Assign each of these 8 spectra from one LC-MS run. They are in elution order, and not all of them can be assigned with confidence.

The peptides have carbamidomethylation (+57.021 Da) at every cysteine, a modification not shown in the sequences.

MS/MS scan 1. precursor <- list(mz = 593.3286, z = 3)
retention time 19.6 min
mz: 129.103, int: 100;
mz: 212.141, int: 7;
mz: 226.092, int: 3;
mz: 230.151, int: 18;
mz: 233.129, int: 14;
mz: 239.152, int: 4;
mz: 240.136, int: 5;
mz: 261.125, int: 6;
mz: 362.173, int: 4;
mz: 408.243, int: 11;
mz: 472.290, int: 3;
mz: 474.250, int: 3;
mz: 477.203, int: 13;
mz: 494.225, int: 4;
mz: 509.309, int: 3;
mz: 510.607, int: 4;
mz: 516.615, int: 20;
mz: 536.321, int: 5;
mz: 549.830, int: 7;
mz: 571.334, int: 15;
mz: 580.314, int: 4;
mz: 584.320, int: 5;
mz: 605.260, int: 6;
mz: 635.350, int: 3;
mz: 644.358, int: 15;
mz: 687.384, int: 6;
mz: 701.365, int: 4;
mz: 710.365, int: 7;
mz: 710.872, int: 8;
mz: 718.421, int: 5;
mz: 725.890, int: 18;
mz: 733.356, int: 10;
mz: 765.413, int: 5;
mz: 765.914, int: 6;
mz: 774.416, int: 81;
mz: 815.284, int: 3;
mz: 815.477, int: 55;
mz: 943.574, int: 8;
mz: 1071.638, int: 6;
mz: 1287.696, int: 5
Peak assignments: y(1)-H2O = 129.10, b(2)-H2O = 212.14, b(2) = 230.15, int(PY-CO) = 233.13, int(PY) = 261.13, int(PYT) = 362.17, y(8)^2 = 408.24, y(9)^2 = 472.29, int(PYTD) = 477.20, y(14)^3 = 516.62, y(10)^2 = 536.32, int(PYTDQ) = 605.26, y(12)-H2O^2 = 635.35, y(12)^2 = 644.36, y(7) = 718.42, y(13)^2 = 725.89, int(PYTDQK) = 733.36, y(14)-H2O^2 = 765.41, y(14)-H2O^2+i = 765.91, y(14)^2 = 774.42, y(8) = 815.48, y(9) = 943.57, y(10) = 1071.64
Assignment: TKPYTDQKPGTSGLRK at M+1
ID confidence: 0.90
Modifications: none

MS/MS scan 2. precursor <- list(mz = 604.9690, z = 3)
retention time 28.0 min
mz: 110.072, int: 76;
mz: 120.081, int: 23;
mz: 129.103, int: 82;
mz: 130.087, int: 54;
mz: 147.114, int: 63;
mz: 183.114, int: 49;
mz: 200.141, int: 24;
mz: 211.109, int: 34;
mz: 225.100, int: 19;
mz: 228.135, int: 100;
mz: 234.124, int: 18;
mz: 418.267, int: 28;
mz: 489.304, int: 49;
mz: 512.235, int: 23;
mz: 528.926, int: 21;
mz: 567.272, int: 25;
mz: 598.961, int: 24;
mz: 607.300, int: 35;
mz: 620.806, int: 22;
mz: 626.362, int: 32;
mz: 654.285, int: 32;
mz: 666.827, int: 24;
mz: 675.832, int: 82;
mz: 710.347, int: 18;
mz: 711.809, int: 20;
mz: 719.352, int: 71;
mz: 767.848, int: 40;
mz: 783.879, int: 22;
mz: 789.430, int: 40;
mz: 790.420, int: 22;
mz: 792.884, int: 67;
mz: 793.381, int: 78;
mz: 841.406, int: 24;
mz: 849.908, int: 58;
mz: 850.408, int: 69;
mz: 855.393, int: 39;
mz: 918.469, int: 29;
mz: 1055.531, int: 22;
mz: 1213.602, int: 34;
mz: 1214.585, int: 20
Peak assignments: imm(H) = 110.07, imm(F) = 120.08, y(1)-H2O = 129.10, y(1)-NH3 = 130.09, y(1) = 147.11, a(2) = 200.14, b(2)-NH3 = 211.11, int(SH) = 225.10, b(2) = 228.14, y(4) = 418.27, y(5) = 489.30, b(9)^2 = 512.24, y(14)^3 = 528.93, precursor-NH3^3 = 598.96, y(11)^2 = 607.30, y(6) = 626.36, y(12)-H2O^2 = 666.83, y(12)^2 = 675.83, y(13)-H2O^2 = 710.35, y(13)^2 = 719.35, b(14)-H2O^2 = 767.85, y(14)-H2O^2 = 783.88, y(7) = 789.43, y(14)^2 = 792.88, y(14)^2+i = 793.38, y(15)^2 = 849.91, y(15)^2+i = 850.41, y(8) = 918.47, y(9) = 1055.53, y(11) = 1213.60
Assignment: LNFSHGTHEYHAGTIK at M+1
ID confidence: 0.99
Modifications: none

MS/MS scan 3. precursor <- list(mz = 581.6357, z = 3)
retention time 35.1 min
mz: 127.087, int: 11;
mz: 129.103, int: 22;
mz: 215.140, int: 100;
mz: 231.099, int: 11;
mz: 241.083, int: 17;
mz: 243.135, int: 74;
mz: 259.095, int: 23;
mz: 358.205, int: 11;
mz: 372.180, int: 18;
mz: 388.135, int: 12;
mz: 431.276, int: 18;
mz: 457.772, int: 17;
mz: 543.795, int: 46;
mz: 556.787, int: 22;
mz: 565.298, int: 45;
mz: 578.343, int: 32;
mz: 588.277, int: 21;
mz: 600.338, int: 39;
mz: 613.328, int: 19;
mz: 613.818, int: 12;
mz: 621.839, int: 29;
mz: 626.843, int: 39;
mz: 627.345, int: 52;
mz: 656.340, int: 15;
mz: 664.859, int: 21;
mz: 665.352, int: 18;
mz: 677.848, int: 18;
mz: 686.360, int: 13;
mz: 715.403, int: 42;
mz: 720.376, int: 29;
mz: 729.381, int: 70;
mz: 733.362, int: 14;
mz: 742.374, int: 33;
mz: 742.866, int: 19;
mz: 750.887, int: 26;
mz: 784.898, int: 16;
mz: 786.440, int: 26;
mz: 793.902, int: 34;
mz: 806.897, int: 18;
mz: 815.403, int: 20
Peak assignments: y(1)-H2O = 129.10, a(2) = 215.14, int(EE-CO) = 231.10, int(EE-H2O) = 241.08, b(2) = 243.14, int(EE) = 259.10, y(6)^2 = 358.21, b(3) = 372.18, int(EEE) = 388.14, y(4) = 431.28, y(10)-NH3^2 = 556.79, y(10)^2 = 565.30, y(5) = 578.34, y(11)-NH3^2 = 613.33, y(11)^2 = 621.84, y(12)-NH3^2 = 677.85, y(12)^2 = 686.36, y(6) = 715.40, y(13)-NH3^2 = 742.37, y(13)^2 = 750.89, y(7) = 786.44, y(14)-NH3^2 = 806.90, y(14)^2 = 815.40
Assignment: IEEELGDK(+43.01)AHFAGRK
ID confidence: 0.30

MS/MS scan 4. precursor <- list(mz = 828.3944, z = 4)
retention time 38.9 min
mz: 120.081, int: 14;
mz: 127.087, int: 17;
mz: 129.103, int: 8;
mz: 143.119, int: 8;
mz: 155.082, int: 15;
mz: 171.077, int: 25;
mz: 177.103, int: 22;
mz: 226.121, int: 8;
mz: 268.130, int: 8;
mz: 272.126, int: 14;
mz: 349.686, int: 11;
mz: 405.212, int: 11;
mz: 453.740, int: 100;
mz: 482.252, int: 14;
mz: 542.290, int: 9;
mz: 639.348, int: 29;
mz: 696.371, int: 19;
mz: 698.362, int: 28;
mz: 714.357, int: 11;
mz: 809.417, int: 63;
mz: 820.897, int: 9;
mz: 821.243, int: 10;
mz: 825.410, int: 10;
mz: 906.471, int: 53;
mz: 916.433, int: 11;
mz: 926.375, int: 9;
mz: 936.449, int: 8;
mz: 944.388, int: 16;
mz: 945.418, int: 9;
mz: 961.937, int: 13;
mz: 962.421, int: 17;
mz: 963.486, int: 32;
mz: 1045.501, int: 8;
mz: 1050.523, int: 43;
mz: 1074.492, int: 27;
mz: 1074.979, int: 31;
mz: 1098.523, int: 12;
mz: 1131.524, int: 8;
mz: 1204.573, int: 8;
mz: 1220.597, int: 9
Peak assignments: int(GP-CO) = 127.09, y(1)-H2O = 129.10, int(GP) = 155.08, int(P(+15.99)G) = 171.08, int(GPA) = 226.12, int(GPP(+15.99)) = 268.13, y(9)^2 = 405.21, y(10)^2 = 453.74, y(11)^2 = 482.25, y(6) = 542.29, y(7) = 639.35, y(8) = 696.37, y(9) = 809.42, y(10) = 906.47, b(11)-H2O = 926.38, b(11) = 944.39, b(22)^2 = 961.94, y(11) = 963.49, y(12) = 1050.52, b(25)^2 = 1074.49
Assignment: GDSGPP(+15.99)GMTGAP(+15.99)GSAGRP(+15.99)GPP(+15.99)GPAGISGPP(+15.99)GPP(+15.99)GPAGK
ID confidence: 0.30

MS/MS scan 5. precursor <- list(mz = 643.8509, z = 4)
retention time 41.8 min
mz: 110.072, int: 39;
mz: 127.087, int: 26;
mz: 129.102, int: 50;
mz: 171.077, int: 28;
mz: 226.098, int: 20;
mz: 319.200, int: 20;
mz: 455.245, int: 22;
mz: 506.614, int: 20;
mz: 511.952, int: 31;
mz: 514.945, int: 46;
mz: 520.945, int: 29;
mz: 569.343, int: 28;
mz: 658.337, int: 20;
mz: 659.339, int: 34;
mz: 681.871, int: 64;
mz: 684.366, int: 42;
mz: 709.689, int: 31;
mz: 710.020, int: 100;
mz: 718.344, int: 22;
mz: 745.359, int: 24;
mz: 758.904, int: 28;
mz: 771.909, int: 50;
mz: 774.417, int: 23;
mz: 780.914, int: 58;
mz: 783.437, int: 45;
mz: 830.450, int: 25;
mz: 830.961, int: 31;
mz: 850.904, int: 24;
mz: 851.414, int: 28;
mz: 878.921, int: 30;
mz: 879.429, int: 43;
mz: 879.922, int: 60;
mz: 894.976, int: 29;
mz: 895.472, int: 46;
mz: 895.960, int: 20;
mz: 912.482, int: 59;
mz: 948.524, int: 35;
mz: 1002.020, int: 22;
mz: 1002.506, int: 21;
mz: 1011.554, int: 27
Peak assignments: imm(H) = 110.07, y(1)-H2O = 129.10, y(3) = 319.20, b(14)^3 = 520.95, y(5) = 569.34, b(12)^2 = 681.87, y(6) = 684.37, b(14)-H2O^2 = 771.91, y(21)^3 = 774.42, b(14)^2 = 780.91, y(7) = 783.44, b(15)^2 = 830.45, b(16)^2 = 894.98, b(16)^2+i = 895.47, y(8) = 912.48, b(8) = 948.52, b(18)^2 = 1002.02, y(9) = 1011.55
Assignment: IHAREILDSRGNPTVEVDLHTAK at M+1
ID confidence: 0.90
Modifications: none

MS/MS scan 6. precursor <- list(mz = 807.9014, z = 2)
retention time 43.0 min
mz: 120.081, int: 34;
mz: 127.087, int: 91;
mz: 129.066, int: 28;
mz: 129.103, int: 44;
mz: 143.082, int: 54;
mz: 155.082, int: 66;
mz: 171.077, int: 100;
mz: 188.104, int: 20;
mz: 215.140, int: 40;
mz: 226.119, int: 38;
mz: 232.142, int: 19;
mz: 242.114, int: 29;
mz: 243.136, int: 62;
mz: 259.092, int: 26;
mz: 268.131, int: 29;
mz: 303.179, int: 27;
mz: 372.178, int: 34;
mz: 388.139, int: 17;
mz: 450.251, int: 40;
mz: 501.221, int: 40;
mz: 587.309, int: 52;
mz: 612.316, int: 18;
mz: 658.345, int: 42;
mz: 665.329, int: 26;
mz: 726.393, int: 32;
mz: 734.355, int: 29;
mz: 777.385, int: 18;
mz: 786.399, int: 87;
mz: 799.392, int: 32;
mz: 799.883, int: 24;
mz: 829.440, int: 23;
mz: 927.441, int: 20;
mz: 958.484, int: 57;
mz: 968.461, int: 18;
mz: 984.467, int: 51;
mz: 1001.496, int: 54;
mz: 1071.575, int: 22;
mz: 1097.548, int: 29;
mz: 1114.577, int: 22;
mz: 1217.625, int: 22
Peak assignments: imm(F) = 120.08, int(AG) = 129.07, a(2) = 215.14, y(2) = 232.14, b(2) = 243.14, int(EE) = 259.09, y(3) = 303.18, b(3) = 372.18, int(EEE) = 388.14, y(4) = 450.25, b(4) = 501.22, y(5) = 587.31, y(6) = 658.35, precursor-NH3^2 = 799.39, y(7) = 829.44, y(8)-NH3 = 927.44, y(9)-NH3 = 984.47, y(9) = 1001.50, y(10)-NH3 = 1097.55, y(10) = 1114.58
Assignment: IEEELGDK(+43.01)AHFAGR
ID confidence: 0.90
Modifications: carbamylation on K8; Mass error: +5.2 ppm

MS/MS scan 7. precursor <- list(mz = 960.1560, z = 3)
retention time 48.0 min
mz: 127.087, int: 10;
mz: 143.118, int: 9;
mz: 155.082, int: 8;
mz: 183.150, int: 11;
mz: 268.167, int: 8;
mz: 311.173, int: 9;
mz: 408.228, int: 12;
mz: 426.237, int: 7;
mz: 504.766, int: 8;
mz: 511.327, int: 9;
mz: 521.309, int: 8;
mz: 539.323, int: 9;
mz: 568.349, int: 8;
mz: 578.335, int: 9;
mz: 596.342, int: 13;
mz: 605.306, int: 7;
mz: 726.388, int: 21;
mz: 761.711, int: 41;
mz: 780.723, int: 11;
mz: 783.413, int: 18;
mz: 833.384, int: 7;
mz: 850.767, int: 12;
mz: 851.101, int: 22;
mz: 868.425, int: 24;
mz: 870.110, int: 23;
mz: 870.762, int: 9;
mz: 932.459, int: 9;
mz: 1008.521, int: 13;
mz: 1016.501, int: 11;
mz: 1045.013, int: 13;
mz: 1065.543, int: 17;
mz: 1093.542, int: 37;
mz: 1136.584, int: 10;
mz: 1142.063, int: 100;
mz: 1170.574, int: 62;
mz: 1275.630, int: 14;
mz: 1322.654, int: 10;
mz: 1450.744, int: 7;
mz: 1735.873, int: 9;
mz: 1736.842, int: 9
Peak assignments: int(GP-CO) = 127.09, a(2) = 143.12, int(GP) = 155.08, int(GPI) = 268.17, b(4)-H2O = 311.17, b(5)-H2O = 408.23, b(5) = 426.24, y(11)^2 = 504.77, a(6) = 511.33, b(6)-H2O = 521.31, b(6) = 539.32, a(7) = 568.35, b(7)-H2O = 578.34, b(7) = 596.34, y(8) = 726.39, y(9) = 783.41, y(19)^2 = 868.43, y(21)^2 = 932.46, y(11) = 1008.52, y(23)^2 = 1016.50, y(24)^2 = 1045.01, y(12) = 1065.54, y(25)^2 = 1093.54, y(13) = 1136.58, y(26)^2 = 1142.06, y(27)^2 = 1170.57, y(29)^2 = 1275.63, y(15) = 1322.65, y(16) = 1450.74
Assignment: GLTGPIGPPGPAGAP(+15.99)GDKGEAGPQGPAGPTGAR
ID confidence: 0.70

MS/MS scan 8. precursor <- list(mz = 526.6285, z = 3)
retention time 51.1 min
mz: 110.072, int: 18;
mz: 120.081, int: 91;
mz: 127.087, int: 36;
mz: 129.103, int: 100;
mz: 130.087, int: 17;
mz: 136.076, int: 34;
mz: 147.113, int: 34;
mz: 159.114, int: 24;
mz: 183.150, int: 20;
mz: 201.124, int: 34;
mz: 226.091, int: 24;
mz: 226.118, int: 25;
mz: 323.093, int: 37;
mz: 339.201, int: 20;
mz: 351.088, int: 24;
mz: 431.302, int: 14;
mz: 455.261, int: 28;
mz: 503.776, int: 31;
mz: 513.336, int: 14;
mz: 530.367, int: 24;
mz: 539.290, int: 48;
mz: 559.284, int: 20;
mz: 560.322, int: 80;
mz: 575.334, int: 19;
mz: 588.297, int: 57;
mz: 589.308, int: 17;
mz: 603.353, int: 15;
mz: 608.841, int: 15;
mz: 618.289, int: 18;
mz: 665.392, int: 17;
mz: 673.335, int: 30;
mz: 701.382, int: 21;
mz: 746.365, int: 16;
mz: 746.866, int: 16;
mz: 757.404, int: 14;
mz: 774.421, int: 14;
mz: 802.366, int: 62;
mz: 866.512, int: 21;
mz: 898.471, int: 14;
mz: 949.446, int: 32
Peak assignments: imm(F) = 120.08, y(1)-H2O = 129.10, y(1)-NH3 = 130.09, y(1) = 147.11, y(3) = 431.30, y(4)-NH3 = 513.34, y(4) = 530.37, b(5) = 559.28, b(6) = 673.34, b(7) = 802.37, b(8) = 949.45
Assignment: RTTAENEFVVLK(+43.01)K
ID confidence: 0.90
Modifications: carbamylation on K12; Mass error: +4.0 ppm

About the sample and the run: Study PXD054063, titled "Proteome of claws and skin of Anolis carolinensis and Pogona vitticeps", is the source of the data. Species in the dataset: Anolis carolinensis and Pogona vitticeps. Tissue lysed in urea/thiourea/CHAPSO/DTT at 70 °C, homogenized, reduced, alkylated, SP3 bead cleanup, trypsin/LysC digestion, SPE; nano-LC Ultimate 3000 with Orbitrap Exploris 480 and FAIMS. Sample conditions: material: back skin. Proteins were subjected to digestion with trypsin. Fragmentation was carried out by HCD, with Orbitrap Exploris 480 as the instrument.